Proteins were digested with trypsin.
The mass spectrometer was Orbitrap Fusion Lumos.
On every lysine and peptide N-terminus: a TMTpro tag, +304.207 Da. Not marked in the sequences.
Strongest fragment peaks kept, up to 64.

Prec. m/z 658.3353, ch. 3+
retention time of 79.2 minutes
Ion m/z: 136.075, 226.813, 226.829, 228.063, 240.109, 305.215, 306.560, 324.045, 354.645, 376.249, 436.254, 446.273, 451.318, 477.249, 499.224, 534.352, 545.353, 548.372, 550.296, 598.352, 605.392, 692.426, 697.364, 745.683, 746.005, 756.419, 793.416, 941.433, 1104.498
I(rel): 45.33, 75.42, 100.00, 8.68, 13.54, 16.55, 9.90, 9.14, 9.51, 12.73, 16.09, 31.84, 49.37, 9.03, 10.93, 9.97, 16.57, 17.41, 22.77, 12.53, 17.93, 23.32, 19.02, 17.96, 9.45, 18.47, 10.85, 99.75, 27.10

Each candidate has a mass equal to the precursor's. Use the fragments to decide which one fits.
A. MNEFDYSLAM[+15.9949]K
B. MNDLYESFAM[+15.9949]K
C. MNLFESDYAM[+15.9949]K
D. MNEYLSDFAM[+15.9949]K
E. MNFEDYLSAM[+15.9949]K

E, namely MNFEDYLSAM[+15.9949]K. Matches (b and y ions) = 6 for A, 4 for B, 4 for C, 4 for D and 8 for E.

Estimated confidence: 0.99
Assigned peaks:
mz,ion
136.08,imm Y
305.22,whole tag
436.25,b1
451.32,y1
534.35,y2-CH4SO
550.30,b2
598.35,y2
605.39,y3-CH4SO
692.43,y4-CH4SO
697.36,b3
756.42,y4
941.43,b5
1104.50,b6